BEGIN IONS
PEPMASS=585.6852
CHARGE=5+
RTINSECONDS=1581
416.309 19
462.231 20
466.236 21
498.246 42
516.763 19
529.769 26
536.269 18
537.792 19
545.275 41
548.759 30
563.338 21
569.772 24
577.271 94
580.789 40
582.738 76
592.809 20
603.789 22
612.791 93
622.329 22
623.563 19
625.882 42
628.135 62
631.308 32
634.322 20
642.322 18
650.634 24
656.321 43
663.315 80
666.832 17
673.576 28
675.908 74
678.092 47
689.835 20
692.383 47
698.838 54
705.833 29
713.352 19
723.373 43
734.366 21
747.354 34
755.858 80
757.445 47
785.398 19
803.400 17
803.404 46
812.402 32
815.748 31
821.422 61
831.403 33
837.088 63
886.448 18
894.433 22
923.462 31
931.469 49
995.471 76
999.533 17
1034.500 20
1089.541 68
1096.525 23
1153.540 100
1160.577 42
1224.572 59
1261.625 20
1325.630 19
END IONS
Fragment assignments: y7^2 = 498.25, y8-CH4SO^2 = 516.76, y9-CH4SO^2 = 545.28, y8^2 = 548.76, y4 = 563.34, b11^2 = 569.77, y9^2 = 577.27, y10-CH4SO^2 = 580.79, y10-H2O^2 = 603.79, y10^2 = 612.79, y11^2 = 663.32, y12-CH4SO^2 = 666.83, y12-H2O^2 = 689.84, y5 = 692.38, y12^2 = 698.84, y13-NH3^2 = 747.35, y13^2 = 755.86, y21^3 = 803.40, y6-H2O = 803.40, y14^2 = 812.40, y6 = 821.42, y22^3 = 837.09, b17^2 = 886.45, y7-CH4SO = 931.47, y7 = 995.47, y9-CH4SO = 1089.54, y8 = 1096.53, y9 = 1153.54, y10-CH4SO = 1160.58, y10 = 1224.57, y11-CH4SO = 1261.63, y11 = 1325.63
Best candidate: SQAETGEIKGHYLNATAGTC(pam)EEM(ox)IKR, toss-up, 45%; alternatively SQAETGEIKGHYLNATAGTC(pam)EEM(ox)LKR, toss-up, 45%
Measured neutral mass: 2923.390 Da

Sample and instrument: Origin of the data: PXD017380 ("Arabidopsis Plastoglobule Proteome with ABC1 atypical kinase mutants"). Sample origin: Arabidopsis thaliana. Sample details: strain: Col-0; time: 2.5 weeks growth; medium: soil, 16 hour photoperiod. Digest: trypsin. Acquisition was done on Q Exactive.